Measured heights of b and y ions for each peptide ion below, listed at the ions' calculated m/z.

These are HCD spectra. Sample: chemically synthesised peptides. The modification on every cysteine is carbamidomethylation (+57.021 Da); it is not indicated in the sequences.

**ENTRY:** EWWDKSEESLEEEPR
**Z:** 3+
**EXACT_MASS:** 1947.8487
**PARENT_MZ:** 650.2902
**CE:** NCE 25
#m/z;RelativeIntensity;Annotation
175.119;50;y1
272.172;360;y2
316.129;90;b2
330.153;20;y5^2
386.695;80;y6^2
401.214;150;y3
430.211;60;y7^2
494.733;20;y8^2
530.257;529;y4
545.727;20;b8^2
589.243;60;b9^2
659.299;999;y5
666.818;80;y11^2
724.331;150;y12^2
772.384;170;y6
817.371;500;y13^2
859.416;180;y7
988.458;60;y8
1090.448;30;b8
1177.480;50;b9
1204.533;40;y10
1290.564;20;b10

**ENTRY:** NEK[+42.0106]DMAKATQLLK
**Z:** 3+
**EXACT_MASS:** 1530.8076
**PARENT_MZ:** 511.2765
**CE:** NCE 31
#m/z;RelativeIntensity;Annotation
147.113;290;y1
244.093;90;b2
260.197;210;y2
301.697;10;y5^2
373.281;100;y3
401.263;130;y7^2
436.782;130;y8^2
501.340;90;y4
502.302;270;y9^2
529.225;40;b4
559.816;569;y10^2
580.274;20;b10^2
602.387;230;y5
644.868;999;y11^2
673.424;549;y6
709.390;370;y12^2
731.303;20;b6
801.519;180;y7
872.556;150;y8
1003.597;70;y9
1118.624;80;y10

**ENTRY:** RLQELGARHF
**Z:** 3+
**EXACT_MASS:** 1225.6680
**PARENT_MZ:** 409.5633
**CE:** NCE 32
#m/z;RelativeIntensity;Annotation
166.086;250;y1
199.629;40;b3^2
270.192;260;b2
294.156;80;y5^2
303.145;110;y2
350.698;40;y6^2
398.251;569;b3
459.246;50;y3
462.772;210;b8^2
527.294;819;b4
530.283;110;y4
531.302;70;b9^2
587.305;999;y5
640.378;30;b5
697.399;30;b6
700.389;170;y6
768.436;40;b7
829.432;50;y7
924.537;20;b8

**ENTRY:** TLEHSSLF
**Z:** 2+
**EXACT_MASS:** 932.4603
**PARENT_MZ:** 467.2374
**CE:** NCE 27
#m/z;RelativeIntensity;Annotation
166.086;999;y1
215.139;100;b2
279.170;110;y2
328.156;30;b6^2
366.202;40;y3
384.698;20;b7^2
416.714;260;y7^2
453.234;30;y4
481.241;50;b4
568.273;90;b5
590.293;70;y5
655.305;360;b6
719.336;190;y6
768.389;450;b7
832.420;40;y7

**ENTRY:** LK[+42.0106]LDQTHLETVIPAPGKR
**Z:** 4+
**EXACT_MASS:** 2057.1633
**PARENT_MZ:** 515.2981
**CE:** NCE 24
#m/z;RelativeIntensity;Annotation
175.119;10;y1
229.148;240;y4^2
284.197;220;b2
303.214;10;y2
313.193;689;y6^2
360.235;40;y3
369.735;50;y7^2
397.281;40;b3
439.740;20;b7^2
457.288;579;y4
496.282;50;b8^2
510.956;40;b13^3
528.325;90;y5
534.314;20;y10^2
554.637;60;y15^3
560.803;70;b9^2
590.856;10;y11^2
592.332;290;y16^3
611.327;579;b10^2
625.378;999;y6
649.034;60;y17^3
660.862;470;b11^2
717.404;180;b12^2
831.452;10;y15^2
1320.716;60;b11

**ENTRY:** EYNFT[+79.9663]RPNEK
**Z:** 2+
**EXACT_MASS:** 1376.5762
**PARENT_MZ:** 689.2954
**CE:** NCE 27
#m/z;RelativeIntensity;Annotation
147.113;350;y1
276.155;110;y2
293.113;250;b2
407.156;220;b3
487.251;999;y4
543.242;420;y8^2
624.774;240;y9^2
643.352;569;y5
824.366;150;y6
891.340;230;b6
1231.478;220;b9

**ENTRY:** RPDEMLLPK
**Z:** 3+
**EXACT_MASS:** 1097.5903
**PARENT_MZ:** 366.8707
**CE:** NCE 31
#m/z;RelativeIntensity;Annotation
147.113;220;y1
244.166;999;y2
254.161;130;b2
357.250;170;y3
369.188;519;b3
470.334;90;y4
498.231;619;b4
601.374;30;y5
629.271;210;b5
742.355;40;b6

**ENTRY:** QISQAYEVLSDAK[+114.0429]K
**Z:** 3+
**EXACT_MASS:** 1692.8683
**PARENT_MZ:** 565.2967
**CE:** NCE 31
#m/z;RelativeIntensity;Annotation
147.113;70;y1
242.150;40;b2
329.182;40;b3
331.677;30;y5^2
388.219;50;y6^2
389.251;140;y2
437.753;10;y7^2
457.241;40;b4
460.288;310;y3
528.278;200;b5
575.315;250;y4
662.347;999;y5
691.341;110;b6
774.389;20;b13^2
775.431;490;y6
820.384;310;b7
874.499;170;y7
919.452;120;b8
1003.542;60;y8
1166.605;20;y9
1237.642;20;y10

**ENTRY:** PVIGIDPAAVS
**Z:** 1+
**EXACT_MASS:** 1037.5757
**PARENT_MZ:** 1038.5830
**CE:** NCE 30
#m/z;RelativeIntensity;Annotation
197.128;500;b2
276.155;20;y3
310.213;330;b3
367.234;689;b4
444.245;420;y5
480.318;270;b5
559.272;70;y6
595.345;999;b6
692.398;30;b7
729.378;10;y8
763.435;150;b8
834.472;240;b9
842.462;40;y9
933.540;130;b10

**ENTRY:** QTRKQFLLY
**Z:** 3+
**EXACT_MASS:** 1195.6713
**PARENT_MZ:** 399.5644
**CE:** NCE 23
#m/z;RelativeIntensity;Annotation
182.081;999;y1
230.114;20;b2
295.165;80;y2
386.215;20;b3
395.222;30;b6^2
451.764;280;b7^2
508.306;529;b8^2
534.814;30;y8^2
642.368;20;b5
789.437;10;b6
902.521;10;b7

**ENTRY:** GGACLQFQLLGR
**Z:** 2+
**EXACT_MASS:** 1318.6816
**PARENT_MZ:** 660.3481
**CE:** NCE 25
#m/z;RelativeIntensity;Annotation
175.119;94;y1
186.087;57;b3
232.140;754;y2
345.224;339;y3
346.118;245;b4
458.309;320;y4
459.202;320;b5
567.808;320;y9^2
586.367;377;y5
587.261;226;b6
603.327;113;y10^2
631.837;19;y11^2
733.436;867;y6
861.494;999;y7
974.578;565;y8
975.472;113;b9
1088.556;245;b10
1134.609;75;y9
1145.577;19;b11